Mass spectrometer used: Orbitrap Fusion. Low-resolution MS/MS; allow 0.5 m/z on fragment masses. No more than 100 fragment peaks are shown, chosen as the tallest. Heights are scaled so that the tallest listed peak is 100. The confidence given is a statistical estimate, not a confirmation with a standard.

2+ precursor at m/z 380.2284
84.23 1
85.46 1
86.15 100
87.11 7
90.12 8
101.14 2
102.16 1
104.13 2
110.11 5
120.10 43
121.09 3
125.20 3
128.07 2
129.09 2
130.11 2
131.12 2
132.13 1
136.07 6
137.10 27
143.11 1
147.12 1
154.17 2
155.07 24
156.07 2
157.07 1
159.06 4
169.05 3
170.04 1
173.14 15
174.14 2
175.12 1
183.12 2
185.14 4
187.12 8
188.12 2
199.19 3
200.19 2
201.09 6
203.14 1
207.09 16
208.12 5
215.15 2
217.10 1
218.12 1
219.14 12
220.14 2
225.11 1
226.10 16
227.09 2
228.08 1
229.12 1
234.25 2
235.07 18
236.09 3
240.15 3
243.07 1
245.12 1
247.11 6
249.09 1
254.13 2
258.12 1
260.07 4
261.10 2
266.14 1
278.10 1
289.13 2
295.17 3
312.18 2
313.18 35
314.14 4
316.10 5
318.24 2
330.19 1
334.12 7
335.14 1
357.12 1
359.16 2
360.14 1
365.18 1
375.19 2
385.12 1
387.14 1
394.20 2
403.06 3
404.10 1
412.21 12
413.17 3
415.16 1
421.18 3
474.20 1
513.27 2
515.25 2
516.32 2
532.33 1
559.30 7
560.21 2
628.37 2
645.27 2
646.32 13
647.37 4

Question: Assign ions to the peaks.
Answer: y1 = 155.07, y2 = 226.10, y3 = 313.18, y4 = 412.21, y4++ = 207.09, y5 = 559.30, y6 = 646.32, b2 = 201.09, y1-H2O = 137.10, y3-H2O = 295.17, a2 = 173.14, immonium F = 120.10, y4 isotope = 413.17, y5 isotope = 560.21, y6 isotope = 647.37

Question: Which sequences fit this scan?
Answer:
- LSFVSAK[+8.0142], probability 99%

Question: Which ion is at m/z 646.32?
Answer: Ion: y6. m/z: 646.32. Corresponds to the last 6 residues (SFVSAK), charge 1+.

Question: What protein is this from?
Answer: Nectin-2 (NECTIN2, Q92692), residues 103 to 109.

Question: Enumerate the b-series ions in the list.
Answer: b2.

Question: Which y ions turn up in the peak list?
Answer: y1, y2, y3, y4, y5 and y6.